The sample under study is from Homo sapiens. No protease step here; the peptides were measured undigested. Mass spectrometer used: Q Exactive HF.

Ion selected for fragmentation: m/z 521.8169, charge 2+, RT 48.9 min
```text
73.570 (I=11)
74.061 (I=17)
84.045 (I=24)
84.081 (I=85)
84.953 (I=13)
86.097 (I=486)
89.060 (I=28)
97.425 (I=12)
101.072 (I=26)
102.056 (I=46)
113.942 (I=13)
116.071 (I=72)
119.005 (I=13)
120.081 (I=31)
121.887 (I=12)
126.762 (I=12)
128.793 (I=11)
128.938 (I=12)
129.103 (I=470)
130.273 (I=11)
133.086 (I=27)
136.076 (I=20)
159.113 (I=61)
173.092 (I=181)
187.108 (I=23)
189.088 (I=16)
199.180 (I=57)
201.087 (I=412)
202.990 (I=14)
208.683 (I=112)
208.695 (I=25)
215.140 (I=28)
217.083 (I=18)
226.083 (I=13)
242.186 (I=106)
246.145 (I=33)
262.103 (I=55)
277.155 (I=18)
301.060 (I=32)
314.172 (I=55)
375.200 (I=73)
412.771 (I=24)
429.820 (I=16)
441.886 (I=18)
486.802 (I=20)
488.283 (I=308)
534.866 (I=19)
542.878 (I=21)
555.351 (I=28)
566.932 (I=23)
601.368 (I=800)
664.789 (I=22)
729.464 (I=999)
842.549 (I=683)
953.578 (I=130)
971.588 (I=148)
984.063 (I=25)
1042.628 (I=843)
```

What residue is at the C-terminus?
It is alanine (A).

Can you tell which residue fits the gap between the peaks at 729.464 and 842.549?
Here the gap is 113.085, a match for leucine or isoleucine (L/I) with its residue mass of 113.084.

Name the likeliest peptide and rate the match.
AEIKIIREA
P(correct): 99%
Runners-up: -

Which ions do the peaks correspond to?
ion	m/z
imm E-H2O	84.045
imm K-NH3	84.081
imm L/I	86.097
imm E	102.056
a2	173.092
b2	201.087
IK internal	242.186
b3	314.172
y3	375.200
b7^2	412.771
y4	488.283
b5	555.351
y5	601.368
y6	729.464
y7	842.549
b8	953.578
y8	971.588
parent	1042.628